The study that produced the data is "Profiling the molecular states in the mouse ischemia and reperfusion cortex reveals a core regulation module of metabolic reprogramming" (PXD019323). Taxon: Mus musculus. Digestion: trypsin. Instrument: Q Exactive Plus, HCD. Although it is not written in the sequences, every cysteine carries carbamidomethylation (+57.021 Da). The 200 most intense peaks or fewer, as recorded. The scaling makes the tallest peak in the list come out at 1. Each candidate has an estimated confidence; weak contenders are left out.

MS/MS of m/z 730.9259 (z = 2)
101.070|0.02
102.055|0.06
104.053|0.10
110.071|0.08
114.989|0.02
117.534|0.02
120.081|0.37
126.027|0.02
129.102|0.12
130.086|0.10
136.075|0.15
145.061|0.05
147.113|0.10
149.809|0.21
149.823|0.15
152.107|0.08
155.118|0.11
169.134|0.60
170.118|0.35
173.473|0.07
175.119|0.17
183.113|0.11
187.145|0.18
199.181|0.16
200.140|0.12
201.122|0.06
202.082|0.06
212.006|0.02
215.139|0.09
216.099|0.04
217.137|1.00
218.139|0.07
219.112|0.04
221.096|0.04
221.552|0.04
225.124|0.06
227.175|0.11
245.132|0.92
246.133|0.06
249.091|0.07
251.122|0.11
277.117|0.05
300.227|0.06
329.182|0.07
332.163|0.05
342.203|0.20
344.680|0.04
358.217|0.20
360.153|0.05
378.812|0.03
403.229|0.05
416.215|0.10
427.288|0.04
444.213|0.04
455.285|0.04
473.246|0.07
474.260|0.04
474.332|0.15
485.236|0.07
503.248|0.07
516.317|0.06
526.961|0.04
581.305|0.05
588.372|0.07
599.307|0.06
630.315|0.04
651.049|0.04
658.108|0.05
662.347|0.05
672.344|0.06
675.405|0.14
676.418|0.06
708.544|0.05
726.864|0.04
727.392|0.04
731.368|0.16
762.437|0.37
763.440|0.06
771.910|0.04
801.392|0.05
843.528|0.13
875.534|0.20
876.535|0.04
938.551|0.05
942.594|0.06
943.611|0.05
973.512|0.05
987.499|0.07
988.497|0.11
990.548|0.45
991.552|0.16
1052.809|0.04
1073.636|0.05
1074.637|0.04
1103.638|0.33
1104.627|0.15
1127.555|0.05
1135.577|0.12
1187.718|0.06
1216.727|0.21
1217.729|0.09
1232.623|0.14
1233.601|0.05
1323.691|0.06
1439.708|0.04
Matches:
1. LMLLDLSSNK[hydroxyisobutyryl]LK [90%]
Elemental formula: C65H117N15O20S | Calculated monoisotopic mass: 1459.8320 Da | Precursor error: +3.6 ppm | Backbone bonds with an ion: 8 of 11 | Protein: Amphoterin-induced protein 1 (Amigo1, Q80ZD8) | Position in protein: 187-198 | Taxon: Mus musculus | Observed mass: 1459.837 Da
Assignments: 104.05 imm. M | 129.10 y1-H2O | 130.09 y1-NH3 | 147.11 y1 | 217.14 a2 | 218.14 a2 M+1 | 245.13 b2 | 246.13 b2 M+1 | 342.20 int. LLD | 358.22 b3 | 416.22 int. SNK[hydroxyisobutyryl] | 455.29 int. LLDL | 473.25 int. MLLD | 474.33 y3 | 503.25 int. SSNK[hydroxyisobutyryl] | 588.37 y4 | 675.41 y5 | 762.44 y6 | 763.44 y6 M+1 | 990.55 y8 | 991.55 y8 M+1 | 1103.64 y9 | 1216.73 y10 | 1217.73 y10 M+1